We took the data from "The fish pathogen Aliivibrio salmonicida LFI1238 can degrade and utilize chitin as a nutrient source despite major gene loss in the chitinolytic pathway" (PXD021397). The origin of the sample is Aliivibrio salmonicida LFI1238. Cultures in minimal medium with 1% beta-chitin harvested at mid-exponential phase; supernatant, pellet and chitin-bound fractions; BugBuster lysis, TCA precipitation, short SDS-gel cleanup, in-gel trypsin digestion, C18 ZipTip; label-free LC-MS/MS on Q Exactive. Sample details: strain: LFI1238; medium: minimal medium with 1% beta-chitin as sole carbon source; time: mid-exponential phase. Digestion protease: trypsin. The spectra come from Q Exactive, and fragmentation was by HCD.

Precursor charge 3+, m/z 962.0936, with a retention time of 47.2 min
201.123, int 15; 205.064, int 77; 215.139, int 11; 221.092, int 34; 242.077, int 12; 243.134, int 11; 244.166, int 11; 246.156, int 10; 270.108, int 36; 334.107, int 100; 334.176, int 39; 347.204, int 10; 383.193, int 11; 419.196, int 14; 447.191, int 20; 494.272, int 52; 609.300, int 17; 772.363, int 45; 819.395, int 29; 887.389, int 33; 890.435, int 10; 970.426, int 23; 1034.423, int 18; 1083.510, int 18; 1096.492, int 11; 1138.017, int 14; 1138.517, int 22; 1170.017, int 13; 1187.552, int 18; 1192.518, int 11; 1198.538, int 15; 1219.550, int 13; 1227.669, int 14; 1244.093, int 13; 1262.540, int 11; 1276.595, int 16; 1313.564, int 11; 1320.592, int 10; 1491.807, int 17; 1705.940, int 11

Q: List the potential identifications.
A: M(+15.99)GEIVTDRLNQSFDDLM(+15.99)DYDFTAR
Probability correct: 0.99

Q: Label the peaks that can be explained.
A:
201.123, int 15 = int VT; 205.064, int 77 = b2; 215.139, int 11 = int EI-CO; 221.092, int 34 = ?; 242.077, int 12 = ?; 243.134, int 11 = int EI; 244.166, int 11 = ?; 246.156, int 10 = y2; 270.108, int 36 = b3-CH4SO; 334.107, int 100 = b3; 334.176, int 39 = ?; 347.204, int 10 = y3; 383.193, int 11 = b4-CH4SO; 419.196, int 14 = a4; 447.191, int 20 = b4; 494.272, int 52 = y4; 609.300, int 17 = y5; 772.363, int 45 = y6; 819.395, int 29 = ?; 887.389, int 33 = y7; 890.435, int 10 = ?; 970.426, int 23 = y8-CH4SO; 1034.423, int 18 = y8; 1083.510, int 18 = y9-CH4SO; 1096.492, int 11 = ?; 1138.017, int 14 = y19-CH4SO^2; 1138.517, int 22 = y19-CH4SO^2 iso1; 1170.017, int 13 = y19^2; 1187.552, int 18 = y20-CH4SO^2; 1192.518, int 11 = ?; 1198.538, int 15 = y10-CH4SO; 1219.550, int 13 = y20^2; 1227.669, int 14 = ?; 1244.093, int 13 = ?; 1262.540, int 11 = y10; 1276.595, int 16 = ?; 1313.564, int 11 = y11-CH4SO; 1320.592, int 10 = ?; 1491.807, int 17 = ?; 1705.940, int 11 = ?

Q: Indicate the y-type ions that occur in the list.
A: y2, y3, y4, y5, y6, y7, y8, y10, y19 and y20.

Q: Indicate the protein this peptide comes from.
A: DNA topoisomerase 1 (topA, B6EJI6), residues 527 to 550.

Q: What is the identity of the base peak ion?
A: It is b3 at m/z 334.107: the first 3 residues (MGE), charge 1+.